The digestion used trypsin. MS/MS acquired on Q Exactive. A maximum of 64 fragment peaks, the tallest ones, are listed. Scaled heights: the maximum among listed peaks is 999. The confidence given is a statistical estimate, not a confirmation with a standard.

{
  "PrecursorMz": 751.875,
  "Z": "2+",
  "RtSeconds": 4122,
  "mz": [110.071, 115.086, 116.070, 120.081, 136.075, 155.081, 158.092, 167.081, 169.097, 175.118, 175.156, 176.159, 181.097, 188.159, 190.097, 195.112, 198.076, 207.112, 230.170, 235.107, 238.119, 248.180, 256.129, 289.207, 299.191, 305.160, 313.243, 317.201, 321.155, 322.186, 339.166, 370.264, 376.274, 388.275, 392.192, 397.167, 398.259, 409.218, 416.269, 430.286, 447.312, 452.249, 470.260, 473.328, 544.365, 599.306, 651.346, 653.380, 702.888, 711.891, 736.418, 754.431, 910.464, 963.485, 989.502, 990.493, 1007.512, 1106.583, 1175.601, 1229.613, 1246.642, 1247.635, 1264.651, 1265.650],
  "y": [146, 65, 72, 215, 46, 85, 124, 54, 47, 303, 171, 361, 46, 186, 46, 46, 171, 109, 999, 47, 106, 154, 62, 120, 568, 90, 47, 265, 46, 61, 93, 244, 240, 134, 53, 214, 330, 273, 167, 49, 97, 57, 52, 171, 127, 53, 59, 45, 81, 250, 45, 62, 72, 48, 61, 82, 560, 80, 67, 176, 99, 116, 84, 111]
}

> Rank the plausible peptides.
1. [TMT6plex]-S[Phospho]VPGTTLESFR | near certain, 99%

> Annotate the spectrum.
230.170 [whole tag] | 1007.512 [y9] | 398.259 [b2-H3PO4] | 175.118 [y1] | 409.218 [y3] | 120.081 [immonium F] | 397.167 [b1] | 158.092 [y1-NH3] | 238.119 [int(PGT-H2O)] | 305.160 [y2-NH3] | 990.493 [y9-NH3] | 702.888 [p-H3PO4²⁺] | 1106.583 [y10] | 910.464 [y8] | 754.431 [b6-H3PO4] | 256.129 [int(PGT)] | 989.502 [y9-H2O] | 322.186 [y2] | 651.346 [y5] | 392.192 [y3-NH3] | 599.306 [int(PGTTLE)] | 470.260 [int(PGTTL)] | 653.380 [b5-H3PO4]

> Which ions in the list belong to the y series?
y1, y2, y3, y5, y8, y9 and y10.

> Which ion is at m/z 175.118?
What appears at m/z 175.118 is y1, namely the last residue (R), charge 1+.